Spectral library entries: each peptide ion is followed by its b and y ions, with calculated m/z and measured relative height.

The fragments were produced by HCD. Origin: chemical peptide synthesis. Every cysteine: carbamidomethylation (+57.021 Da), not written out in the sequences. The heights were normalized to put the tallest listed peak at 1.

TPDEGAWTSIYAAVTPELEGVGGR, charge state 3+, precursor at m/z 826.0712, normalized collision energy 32
(175.119,0.099) = y1
(199.108,0.093) = b2
(289.162,0.077) = y3
(314.135,0.024) = b3
(445.252,0.216) = y5
(457.241,0.191) = y9²⁺
(507.764,0.050) = y10²⁺
(571.236,0.074) = b6
(574.294,0.098) = y6
(687.378,0.169) = y7
(757.315,0.066) = b7
(816.421,0.089) = y8
(858.363,0.026) = b8
(913.474,1.000) = y9
(1014.521,0.512) = y10
(1058.479,0.207) = b10
(1113.590,0.173) = y11
(1184.627,0.119) = y12
(1221.542,0.056) = b11
(1255.664,0.083) = y13
(1363.616,0.042) = b13

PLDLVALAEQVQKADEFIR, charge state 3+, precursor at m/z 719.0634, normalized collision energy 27
(175.119,0.034) = y1
(211.144,0.226) = b2
(288.203,0.010) = y2
(326.171,0.365) = b3
(435.271,0.035) = y3
(439.255,0.318) = b4
(439.740,0.025) = y7²⁺
(538.324,0.202) = b5
(553.304,0.013) = y9²⁺
(564.314,0.052) = y4
(609.361,0.097) = b6
(617.333,0.061) = y10²⁺
(679.341,0.039) = y5
(681.854,0.084) = y11²⁺
(717.373,0.255) = y12²⁺
(722.445,0.056) = b7
(750.378,0.088) = y6
(773.915,0.296) = y13²⁺
(793.482,0.030) = b8
(796.438,0.017) = b15²⁺
(809.433,1.000) = y14²⁺
(858.968,0.573) = y15²⁺
(878.473,0.075) = y7
(915.510,0.207) = y16²⁺
(922.524,0.020) = b9
(973.023,0.981) = y17²⁺
(1006.532,0.084) = y8
(1029.565,0.221) = y18²⁺
(1050.583,0.018) = b10
(1105.600,0.036) = y9
(1233.659,0.021) = y10
(1362.701,0.017) = y11
(1433.738,0.018) = y12